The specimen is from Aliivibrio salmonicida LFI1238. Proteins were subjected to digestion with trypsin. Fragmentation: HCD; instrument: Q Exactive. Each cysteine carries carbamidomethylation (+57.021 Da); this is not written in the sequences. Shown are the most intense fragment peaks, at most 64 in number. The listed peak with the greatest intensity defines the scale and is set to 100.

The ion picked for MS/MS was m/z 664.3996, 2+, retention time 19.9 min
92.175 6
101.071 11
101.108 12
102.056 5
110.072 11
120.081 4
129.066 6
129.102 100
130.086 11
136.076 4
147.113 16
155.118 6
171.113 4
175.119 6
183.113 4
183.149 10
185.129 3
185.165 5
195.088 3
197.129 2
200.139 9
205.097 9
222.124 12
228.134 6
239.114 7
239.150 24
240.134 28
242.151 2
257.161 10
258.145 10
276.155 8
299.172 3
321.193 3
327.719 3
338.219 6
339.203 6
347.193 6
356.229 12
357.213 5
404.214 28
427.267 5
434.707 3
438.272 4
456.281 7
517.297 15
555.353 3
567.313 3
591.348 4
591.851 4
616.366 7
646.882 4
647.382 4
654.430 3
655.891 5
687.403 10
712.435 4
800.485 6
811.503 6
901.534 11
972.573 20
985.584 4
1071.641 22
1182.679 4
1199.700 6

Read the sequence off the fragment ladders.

The precursor ion (m/z 664.3996, charge 2+) has a neutral mass of 1326.785 Da.

y series, C-terminal residue first, counted from water plus a proton (19.018):
y1 147.113: +128.095 = K
y2 276.155: +129.042 = E
y3 347.193: +71.038 = A
y4 404.214: +57.021 = G
y5 517.297: +113.083 = L/I
y6 616.366: +99.069 = V
y7 687.403: +71.037 = A
y8 800.485: +113.082 = L/I
y9 901.534: +101.049 = T
y10 972.573: +71.039 = A
y11 1071.641: +99.068 = V
y12 1199.700: +128.059 = Q
What remains between the final y ion and the whole peptide (MH+)? 128.09 = K

b ladder (N-terminus first), start = proton (1.007):
b2 257.161: +256.154 = tentatively K + Q, order unknown
b3 356.229: +99.068 = V
b4 427.267: +71.038 = A
b(n) 712.435: +285.168 = a stretch that the mass alone does not identify
b(n) 811.503: +99.068 = V

Peptide matched to the spectrum: KQVATLAVIGAEK, computed mass 1326.787 Da. Telling L from I takes more than these masses.

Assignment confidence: confident
Assignments: 147.11 [y1]; 276.16 [y2]; 347.19 [y3]; 404.21 [y4]; 517.30 [y5]; 616.37 [y6]; 687.40 [y7]; 800.49 [y8]; 901.53 [y9]; 972.57 [y10]; 1071.64 [y11]; 1199.70 [y12]; 257.16 [b2]; 356.23 [b3]; 427.27 [b4]; 712.44 [b7]; 811.50 [b8]; 591.35 [b12++]; 129.10 [y1-H2O]; 130.09 [y1-NH3]; 258.15 [y2-H2O]; 1182.68 [y12-NH3]; 239.15 [b2-H2O]; 240.13 [b2-NH3]; 338.22 [b3-H2O]; 339.20 [b3-NH3]; 101.11 [a1]; 655.89 [prec-NH3++]; 129.07 [int. GA]; 171.11 [int. VA]; 185.13 [int. LA]; 200.14 [int. QV-CO]; 228.13 [int. QV]; 242.15 [int. IGA]; 299.17 [int. QVA]; 357.21 [int. ATLA]; 101.07 [Q immonium]; 102.06 [E immonium]; 591.85 [b12++ M+1]